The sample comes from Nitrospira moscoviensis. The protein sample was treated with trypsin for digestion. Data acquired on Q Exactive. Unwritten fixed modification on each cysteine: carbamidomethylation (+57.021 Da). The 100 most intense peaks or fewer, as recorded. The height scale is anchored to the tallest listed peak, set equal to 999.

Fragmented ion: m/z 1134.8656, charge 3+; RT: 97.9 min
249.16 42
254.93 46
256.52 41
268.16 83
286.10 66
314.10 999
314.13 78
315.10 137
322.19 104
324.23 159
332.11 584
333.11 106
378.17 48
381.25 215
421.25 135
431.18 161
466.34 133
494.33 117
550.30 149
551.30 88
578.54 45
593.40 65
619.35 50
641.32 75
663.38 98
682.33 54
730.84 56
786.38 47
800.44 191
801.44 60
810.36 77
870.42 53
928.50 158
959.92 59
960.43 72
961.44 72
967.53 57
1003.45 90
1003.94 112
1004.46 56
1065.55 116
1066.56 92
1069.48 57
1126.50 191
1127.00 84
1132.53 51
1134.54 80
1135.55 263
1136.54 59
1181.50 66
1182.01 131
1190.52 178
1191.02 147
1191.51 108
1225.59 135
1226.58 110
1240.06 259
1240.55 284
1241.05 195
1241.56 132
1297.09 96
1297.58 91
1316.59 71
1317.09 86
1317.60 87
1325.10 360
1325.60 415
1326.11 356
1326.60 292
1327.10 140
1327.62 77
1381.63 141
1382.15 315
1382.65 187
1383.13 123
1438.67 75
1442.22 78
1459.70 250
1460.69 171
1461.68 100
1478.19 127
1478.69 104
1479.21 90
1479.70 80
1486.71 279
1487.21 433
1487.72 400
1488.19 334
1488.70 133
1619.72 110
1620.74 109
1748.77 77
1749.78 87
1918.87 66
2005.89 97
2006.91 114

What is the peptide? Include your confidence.
DSEVPIIGIVENMSGLECPHCHQHIEVFR
ID confidence: 99%

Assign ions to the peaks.
314.10 is b3-H2O, 315.10 is b3-H2O M+1, 322.19 is y2, 324.23 is int. PII, 332.11 is b3, 333.11 is b3 M+1, 381.25 is int. PIIG, 421.25 is y3, 431.18 is b4, 494.33 is int. PIIGI, 550.30 is y4, 551.30 is y4 M+1, 593.40 is int. PIIGIV, 641.32 is b6, 663.38 is y5, 800.44 is y6, 801.44 is y6 M+1, 810.36 is y12 2+, 928.50 is y7, 959.92 is y15 2+, 960.43 is y15 2+ M+1, 1003.45 is y16 2+, 1003.94 is y16 2+ M+1, 1065.55 is y8, 1066.56 is y8 M+1, 1181.50 is y19-H2O 2+, 1182.01 is y19-NH3 2+, 1190.52 is y19 2+, 1191.02 is y19 2+ M+1, 1191.51 is y19 2+ M+2, 1225.59 is y9, 1240.06 is y20 2+, 1240.55 is y20 2+ M+1, 1241.05 is y20 2+ M+2, 1241.56 is y20 2+ M+3, 1316.59 is y22-NH3 2+, 1317.09 is y22-NH3 2+ M+1, 1325.10 is y22 2+, 1325.60 is y22 2+ M+1, 1326.11 is y22 2+ M+2, 1381.63 is y23 2+, 1382.15 is y23 2+ M+1, 1382.65 is y23 2+ M+2, 1459.70 is y11, 1478.19 is y25-NH3 2+, 1478.69 is y25-NH3 2+ M+1, 1486.71 is y25 2+, 1487.21 is y25 2+ M+1, 1487.72 is y25 2+ M+2, 1619.72 is y12, 1748.77 is y13, 1749.78 is y13 M+1, 1918.87 is y15, 2005.89 is y16, 2006.91 is y16 M+1

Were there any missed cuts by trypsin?
The peptide contains none.

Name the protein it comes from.
Iron-sulfur cluster carrier protein (nubp, A0A0K2GGU8), residues 215 to 243.

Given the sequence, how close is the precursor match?
The m/z should be 1134.8724 in theory, so the error is -6.0 ppm.

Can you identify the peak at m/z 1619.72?
The signal at m/z 1619.72 corresponds to y12, namely the last 12 residues (CPHCHQHIEVFR), charge 1+.